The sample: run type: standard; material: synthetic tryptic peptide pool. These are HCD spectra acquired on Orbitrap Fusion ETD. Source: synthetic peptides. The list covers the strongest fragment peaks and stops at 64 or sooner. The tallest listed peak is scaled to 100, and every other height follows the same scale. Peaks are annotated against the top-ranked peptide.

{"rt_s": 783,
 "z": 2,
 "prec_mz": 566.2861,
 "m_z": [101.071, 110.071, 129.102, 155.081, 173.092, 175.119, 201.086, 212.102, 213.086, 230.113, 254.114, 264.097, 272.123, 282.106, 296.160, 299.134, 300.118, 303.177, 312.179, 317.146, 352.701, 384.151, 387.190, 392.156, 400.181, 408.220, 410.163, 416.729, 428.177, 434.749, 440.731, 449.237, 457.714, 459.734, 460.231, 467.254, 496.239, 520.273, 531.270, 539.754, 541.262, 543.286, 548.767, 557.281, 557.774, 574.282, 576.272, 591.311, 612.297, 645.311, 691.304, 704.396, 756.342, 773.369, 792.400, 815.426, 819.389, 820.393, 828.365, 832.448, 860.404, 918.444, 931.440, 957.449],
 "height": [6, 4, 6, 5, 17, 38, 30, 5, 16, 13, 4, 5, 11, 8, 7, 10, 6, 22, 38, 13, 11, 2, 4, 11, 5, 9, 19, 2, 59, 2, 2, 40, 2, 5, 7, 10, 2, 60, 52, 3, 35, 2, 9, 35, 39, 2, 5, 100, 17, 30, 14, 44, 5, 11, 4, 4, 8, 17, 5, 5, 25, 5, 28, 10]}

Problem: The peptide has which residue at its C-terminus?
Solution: R = arginine.

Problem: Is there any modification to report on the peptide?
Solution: Yes, the peptide bears cyclisation to pyroglutamate on the N-terminus.

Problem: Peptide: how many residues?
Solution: A total of 10 residues.

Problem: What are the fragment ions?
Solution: imm. Q = 101.071, imm. H = 110.071, y1 = 175.119, internal-TQ-H2O = 212.102, internal-TQ = 230.113, a3 = 272.123, b3-H2O = 282.106, y5 2+ = 296.160, internal-STQ-H2O = 299.134, b3 = 300.118, y2 = 312.179, internal-STQ = 317.146, y6 2+ = 352.701, a4 = 400.181, y7-NH3 2+ = 408.220, b4-H2O = 410.163, y7 2+ = 416.729, b4 = 428.177, y3 = 449.237, y8 2+ = 467.254, y4 = 520.273, b5 = 541.262, precursor-H2O 2+ = 557.281, precursor-NH3 2+ = 557.774, y5-NH3 = 574.282, y5 = 591.311, b6 = 612.297, y6 = 704.396, a8 = 792.400, y7-NH3 = 815.426, b8 = 820.393, y7 = 832.448, b9 = 957.449

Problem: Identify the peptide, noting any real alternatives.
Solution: [Gln->pyro-Glu]-QSTQLAAHHR [very strong, 99%]